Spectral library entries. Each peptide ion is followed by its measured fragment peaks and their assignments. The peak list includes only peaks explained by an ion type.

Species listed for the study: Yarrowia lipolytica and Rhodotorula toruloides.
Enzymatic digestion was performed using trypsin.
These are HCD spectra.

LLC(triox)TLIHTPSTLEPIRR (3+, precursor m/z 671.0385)
199.1795 = 13 a2
227.1751 = 6 b2
271.1813 = 8 y4++
335.7038 = 4 y5++
366.1324 = 3 int. LC(triox)T
479.2163 = 5 b4
534.8120 = 15 y9++
541.3524 = 3 y4
545.3167 = 42 y14+++
585.3341 = 22 y10++
595.6483 = 100 y15+++
633.3414 = 22 y16+++
644.8576 = 5 y11-H2O++
653.8638 = 58 y11++
665.0328 = 10 parent-H2O+++
710.4059 = 29 y12++
766.9487 = 23 y13++
817.4708 = 6 y14++
892.9678 = 36 y15++
949.5071 = 4 y16++
Chance of being right: 90%